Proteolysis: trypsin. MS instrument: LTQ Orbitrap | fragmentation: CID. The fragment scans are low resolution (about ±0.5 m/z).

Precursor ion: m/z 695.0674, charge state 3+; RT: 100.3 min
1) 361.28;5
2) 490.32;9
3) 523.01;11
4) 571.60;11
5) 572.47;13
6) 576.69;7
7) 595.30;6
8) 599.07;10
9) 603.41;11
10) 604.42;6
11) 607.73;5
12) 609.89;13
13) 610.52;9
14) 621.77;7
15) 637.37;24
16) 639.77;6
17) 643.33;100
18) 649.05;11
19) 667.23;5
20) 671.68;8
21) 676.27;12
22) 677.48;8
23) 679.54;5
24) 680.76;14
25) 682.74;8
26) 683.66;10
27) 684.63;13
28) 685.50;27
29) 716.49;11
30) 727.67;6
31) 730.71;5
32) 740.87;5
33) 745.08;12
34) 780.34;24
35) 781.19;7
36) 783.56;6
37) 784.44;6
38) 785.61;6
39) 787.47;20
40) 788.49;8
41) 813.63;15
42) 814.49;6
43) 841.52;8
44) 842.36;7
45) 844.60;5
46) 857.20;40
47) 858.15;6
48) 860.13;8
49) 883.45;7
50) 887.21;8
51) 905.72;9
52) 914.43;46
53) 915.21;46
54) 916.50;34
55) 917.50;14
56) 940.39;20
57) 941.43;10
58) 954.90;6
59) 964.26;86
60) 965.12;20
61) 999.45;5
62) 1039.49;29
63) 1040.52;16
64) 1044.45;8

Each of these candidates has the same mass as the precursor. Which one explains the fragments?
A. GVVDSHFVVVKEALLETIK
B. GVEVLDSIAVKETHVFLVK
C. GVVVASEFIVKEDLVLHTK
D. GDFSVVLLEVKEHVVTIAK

Candidate A. Matched b and y fragment ions: 23 for A, 3 for B, 4 for C and 2 for D.

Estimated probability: 99%
Annotation:
y17 3+ 643.33
y17 2+ 964.26
y16 2+ 914.43
y15 2+ 857.20
y8 916.50
b10 1039.49
y7 787.47
b9 940.39
b10 iso1 1040.52
y14 2+ 813.63
y8 iso1 917.50
b13 2+ 684.63
y10 2+ 572.47
y13 2+ 745.08
y6 716.49
b12 2+ 649.05
y9 2+ 523.01
y5 603.41
b9 iso1 941.43
y4 490.32
b8 841.52
y12 2+ 671.68
y7 iso1 788.49
y11 2+ 621.77
b12-H2O 2+ 639.77
b6 595.30
b14 2+ 740.87
y3 361.28